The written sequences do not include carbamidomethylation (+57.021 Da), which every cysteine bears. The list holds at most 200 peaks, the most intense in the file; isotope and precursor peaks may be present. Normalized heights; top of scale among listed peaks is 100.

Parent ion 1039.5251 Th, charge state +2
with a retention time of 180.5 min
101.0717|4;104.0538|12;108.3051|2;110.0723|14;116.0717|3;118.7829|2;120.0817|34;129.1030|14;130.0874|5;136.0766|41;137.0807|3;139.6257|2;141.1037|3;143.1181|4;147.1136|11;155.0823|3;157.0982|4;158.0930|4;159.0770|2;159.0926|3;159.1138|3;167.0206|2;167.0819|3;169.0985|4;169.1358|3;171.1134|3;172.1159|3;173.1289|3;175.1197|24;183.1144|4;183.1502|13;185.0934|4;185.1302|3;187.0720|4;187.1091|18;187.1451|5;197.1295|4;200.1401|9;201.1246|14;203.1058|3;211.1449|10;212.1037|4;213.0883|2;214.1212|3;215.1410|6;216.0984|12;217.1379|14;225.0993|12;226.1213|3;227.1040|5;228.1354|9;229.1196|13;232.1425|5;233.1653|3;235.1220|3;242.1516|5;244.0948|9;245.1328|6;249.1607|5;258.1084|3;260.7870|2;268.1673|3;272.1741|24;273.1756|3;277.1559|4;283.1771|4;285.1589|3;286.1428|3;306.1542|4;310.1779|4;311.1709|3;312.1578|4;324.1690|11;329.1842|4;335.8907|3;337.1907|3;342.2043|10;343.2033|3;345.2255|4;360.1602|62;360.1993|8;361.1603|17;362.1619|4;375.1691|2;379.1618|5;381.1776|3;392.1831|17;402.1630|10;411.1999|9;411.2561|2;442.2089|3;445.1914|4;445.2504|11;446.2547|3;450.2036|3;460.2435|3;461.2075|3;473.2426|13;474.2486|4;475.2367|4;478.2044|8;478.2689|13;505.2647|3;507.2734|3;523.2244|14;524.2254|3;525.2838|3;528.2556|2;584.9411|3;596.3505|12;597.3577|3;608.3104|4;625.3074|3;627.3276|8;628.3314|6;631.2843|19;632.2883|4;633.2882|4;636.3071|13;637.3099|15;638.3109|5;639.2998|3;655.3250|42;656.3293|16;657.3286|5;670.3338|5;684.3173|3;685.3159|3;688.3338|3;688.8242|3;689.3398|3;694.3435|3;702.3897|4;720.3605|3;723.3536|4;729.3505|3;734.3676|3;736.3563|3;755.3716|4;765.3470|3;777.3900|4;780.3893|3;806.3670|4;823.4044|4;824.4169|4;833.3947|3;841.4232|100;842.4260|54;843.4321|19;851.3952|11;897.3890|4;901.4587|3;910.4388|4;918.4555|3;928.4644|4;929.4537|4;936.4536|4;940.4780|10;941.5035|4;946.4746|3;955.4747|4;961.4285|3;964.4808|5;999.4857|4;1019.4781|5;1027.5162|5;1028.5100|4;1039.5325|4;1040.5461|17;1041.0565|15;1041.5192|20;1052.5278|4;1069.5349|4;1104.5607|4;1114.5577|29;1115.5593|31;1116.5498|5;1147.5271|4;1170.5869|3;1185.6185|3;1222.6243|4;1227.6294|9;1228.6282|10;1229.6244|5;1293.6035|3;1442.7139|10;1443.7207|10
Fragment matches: 101.07: imm Q | 104.05: imm M | 110.07: imm H | 136.08: imm Y | 137.08: imm Y iso1 | 169.10: y2-H2O | 187.11: y2 | 217.14: a2 | 245.13: b2 | 268.17: internal-PIG | 306.15: y3-H2O | 311.17: internal-SQI-H2O | 324.17: y3 | 329.18: internal-SQI | 342.20: internal-LDL | 360.16: b3 | 361.16: b3 iso1 | 362.16: b3 iso2 | 379.16: internal-YSQ | 392.18: internal-DLY | 411.20: y4 | 445.25: a4 | 446.25: a4 iso1 | 473.24: b4 | 474.25: b4 iso1 | 505.26: y10-H2O(2+) | 608.31: a5 | 631.28: y6 | 632.29: y6 iso1 | 636.31: b5 | 655.33: internal-PIGYSH | 656.33: internal-PIGYSH iso1 | 657.33: internal-PIGYSH iso2 | 823.40: y8-H2O | 833.39: b7-H2O | 841.42: y8 | 842.43: y8 iso1 | 843.43: y8 iso2 | 851.40: b7 | 940.48: y9 | 946.47: b17(2+) | 964.48: b8 | 1027.52: y10 | 1114.56: y11 | 1115.56: y11 iso1 | 1227.63: y12 | 1228.63: y12 iso1 | 1229.62: y12 iso2 | 1442.71: y14 | 1443.72: y14 iso1
Call: MLDLYSQISSVPIGYSHPA
Match probability: 99%
Runners-up: none close
Modifications: none
Molecular formula: C94H144N22O29S
Theoretical neutral mass: 2077.0190 Da
Source protein: 4-aminobutyrate aminotransferase, mitochondrial (ABAT, P80404)
Location: 93-111
Species: Homo sapiens
Measured neutral mass: 2077.036 Da
Residues whose order the peaks leave open: M1-L2, S6-Q7, P12-I13, G14-Y15, P18-A19

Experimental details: The sample material stems from Homo sapiens. Experimental condition: method: Q Exactive, LC-MS/MS. Acquired with HCD fragmentation.